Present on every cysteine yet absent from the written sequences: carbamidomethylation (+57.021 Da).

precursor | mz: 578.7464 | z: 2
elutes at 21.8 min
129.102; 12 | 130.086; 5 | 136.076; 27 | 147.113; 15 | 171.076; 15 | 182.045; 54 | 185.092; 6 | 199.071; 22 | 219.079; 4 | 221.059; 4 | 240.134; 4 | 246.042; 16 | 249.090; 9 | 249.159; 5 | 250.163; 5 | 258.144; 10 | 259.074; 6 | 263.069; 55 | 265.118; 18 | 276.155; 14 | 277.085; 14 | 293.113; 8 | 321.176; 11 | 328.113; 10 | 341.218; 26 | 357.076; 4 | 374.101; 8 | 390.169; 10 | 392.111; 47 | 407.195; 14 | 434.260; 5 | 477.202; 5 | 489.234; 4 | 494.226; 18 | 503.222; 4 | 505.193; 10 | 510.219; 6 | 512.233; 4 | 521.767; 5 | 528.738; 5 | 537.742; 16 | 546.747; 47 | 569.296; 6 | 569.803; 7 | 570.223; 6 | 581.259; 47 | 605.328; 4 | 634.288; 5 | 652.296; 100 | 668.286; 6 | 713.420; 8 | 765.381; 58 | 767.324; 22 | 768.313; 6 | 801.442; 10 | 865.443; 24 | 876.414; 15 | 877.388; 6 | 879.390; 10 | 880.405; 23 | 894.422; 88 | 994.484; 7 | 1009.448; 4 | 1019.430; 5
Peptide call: M[+15.9949]ELDASSMEK
Reliability: firm
PTMs: oxidation on M1
Elemental formula: C45H77N11O20S2
Calculated monoisotopic mass: 1155.4788 Da
Error: -0.5 ppm
Explained intensity: 37%
Cleavages seen: 9 of 9
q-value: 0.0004
Observed mass: 1155.478 Da
Peptide ends: one end was not made by the enzyme
Residues whose order the peaks leave open: none
Fragment annotation:
y1-H2O: 129.102
y1-NH3: 130.086
y1: 147.113
a2: 249.090
y2-H2O: 258.144
b2-H2O: 259.074
y2: 276.155
b2: 277.085
b3: 390.169
y3: 407.195
y4-NH3: 477.202
y4: 494.226
b4: 505.193
b5-CH4SO: 512.233
precursor-CH4SO²⁺: 546.747
y5: 581.259
y6-H2O: 634.288
y6: 652.296
y7: 767.324
y8: 880.405
y9: 1009.448

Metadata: Sample details: run type: standard; material: synthetic tryptic peptide pool. Fragmentation was carried out by HCD, with Orbitrap Fusion ETD as the instrument. Origin: chemical peptide synthesis.